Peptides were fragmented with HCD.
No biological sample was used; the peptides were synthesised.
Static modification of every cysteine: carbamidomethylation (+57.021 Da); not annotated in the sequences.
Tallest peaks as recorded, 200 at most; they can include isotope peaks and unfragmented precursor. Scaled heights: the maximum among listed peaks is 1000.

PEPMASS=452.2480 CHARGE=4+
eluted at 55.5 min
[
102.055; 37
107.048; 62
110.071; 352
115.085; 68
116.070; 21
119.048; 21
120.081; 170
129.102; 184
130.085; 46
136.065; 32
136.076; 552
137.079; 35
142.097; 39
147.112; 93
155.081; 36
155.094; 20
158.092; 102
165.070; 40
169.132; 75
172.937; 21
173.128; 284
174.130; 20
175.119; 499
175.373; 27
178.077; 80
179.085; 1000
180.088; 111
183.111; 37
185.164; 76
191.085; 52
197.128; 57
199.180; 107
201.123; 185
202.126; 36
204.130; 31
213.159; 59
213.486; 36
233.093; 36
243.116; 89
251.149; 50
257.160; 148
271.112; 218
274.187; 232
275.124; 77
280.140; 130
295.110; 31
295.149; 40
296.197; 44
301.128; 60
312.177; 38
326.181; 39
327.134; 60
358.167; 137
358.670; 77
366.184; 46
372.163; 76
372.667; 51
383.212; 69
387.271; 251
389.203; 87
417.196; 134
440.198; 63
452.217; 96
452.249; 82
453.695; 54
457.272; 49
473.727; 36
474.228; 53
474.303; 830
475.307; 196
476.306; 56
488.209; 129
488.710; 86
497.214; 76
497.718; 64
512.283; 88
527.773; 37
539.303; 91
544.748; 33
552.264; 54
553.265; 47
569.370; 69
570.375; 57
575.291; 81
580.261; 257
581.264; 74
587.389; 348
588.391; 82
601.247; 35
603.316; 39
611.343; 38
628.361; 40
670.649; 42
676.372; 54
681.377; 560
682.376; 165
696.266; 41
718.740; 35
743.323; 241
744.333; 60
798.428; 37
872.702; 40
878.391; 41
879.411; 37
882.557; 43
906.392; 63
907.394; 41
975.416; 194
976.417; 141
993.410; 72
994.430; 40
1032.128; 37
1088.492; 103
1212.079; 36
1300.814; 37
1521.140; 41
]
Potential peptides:
* AAHHYYYSLLLSLVR, 99%
Precursor mass error: +0.3 ppm | Intensity explained: 57% | Backbone bonds with an ion: 11 of 14 | Observed mass: 1804.963 Da | Order not shown by the fragments: A1-H3
Peaks accounted for: 110.07: Imm-H | 115.09: a2 | 136.08: Imm-Y | 137.08: Imm-Y+i | 158.09: y1-17 | 173.13: int(SL-28) | 174.13: int(SL-28)+i | 175.12: y1 | 183.11: int(SL-18) | 185.16: int(LV-28) | 201.12: int(SL) | 202.13: int(SL)+i | 213.16: int(LV) | 257.16: y2-17 | 274.19: y2 | 275.12: int(HH) | 280.14: b3 | 301.13: int(HY) | 327.13: int(YY) | 372.16: b6^2 | 372.67: b6^2+i | 387.27: y3 | 389.20: a4 | 417.20: b4 | 452.25: precursor^4 | 457.27: y4-17 | 474.30: y4 | 475.31: y4+i | 476.31: y4+2i | 488.21: b8-18^2 | 488.71: b8-18^2+i | 497.21: b8^2 | 497.72: b8^2+i | 544.75: b9-18^2 | 552.26: a5 | 569.37: y5-18 | 580.26: b5 | 581.26: b5+i | 587.39: y5 | 588.39: y5+i | 601.25: int(HHYY) | 743.32: b6 | 744.33: b6+i | 878.39: a7 | 906.39: b7 | 907.39: b7+i | 975.42: b8-18 | 976.42: b8-18+i | 993.41: b8 | 1088.49: b9-18